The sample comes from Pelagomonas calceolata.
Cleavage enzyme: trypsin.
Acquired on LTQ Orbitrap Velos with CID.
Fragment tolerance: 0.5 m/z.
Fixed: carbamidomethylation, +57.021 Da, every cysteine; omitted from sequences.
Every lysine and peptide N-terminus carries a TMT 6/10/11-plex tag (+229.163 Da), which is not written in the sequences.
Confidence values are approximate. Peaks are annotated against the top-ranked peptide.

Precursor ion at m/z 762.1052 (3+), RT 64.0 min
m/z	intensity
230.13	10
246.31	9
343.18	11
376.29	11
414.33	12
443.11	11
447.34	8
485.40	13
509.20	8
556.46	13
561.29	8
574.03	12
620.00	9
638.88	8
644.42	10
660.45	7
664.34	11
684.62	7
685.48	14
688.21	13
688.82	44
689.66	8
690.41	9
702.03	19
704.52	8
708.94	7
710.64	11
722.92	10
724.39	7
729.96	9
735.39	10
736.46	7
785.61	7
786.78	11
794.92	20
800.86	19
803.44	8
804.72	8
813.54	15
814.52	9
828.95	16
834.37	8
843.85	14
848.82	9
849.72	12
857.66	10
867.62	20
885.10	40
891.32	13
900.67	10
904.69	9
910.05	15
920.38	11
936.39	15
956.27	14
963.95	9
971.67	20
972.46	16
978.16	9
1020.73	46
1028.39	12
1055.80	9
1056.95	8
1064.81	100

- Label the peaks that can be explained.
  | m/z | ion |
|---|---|
| 246.31 | y(2) |
| 644.42 | y(11)^2 |
| 800.86 | y(14)^2 |
| 900.67 | y(16)^2 |
| 936.39 | y(17)^2 |
| 971.67 | y(18)^2 |
| 414.33 | b(2) |
| 485.40 | b(3) |
| 556.46 | b(4) |
| 685.48 | b(5) |
| 920.38 | b(15)^2 |
| 1055.80 | b(18)^2 |
| 561.29 | b(10)-H2O^2 |
| 804.72 | b(12)-H2O^2 |
| 785.61 | a(6) |
| 813.54 | b(6) or b(12)^2 |

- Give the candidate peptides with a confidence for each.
  LAAAEQALAAEKAAAAEAR
Match confidence: confident, 99%

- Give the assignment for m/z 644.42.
  The ion y(11)^2 gives the peak at m/z 644.42; it corresponds to the last 11 residues (AAEKAAAAEAR), charge 2+.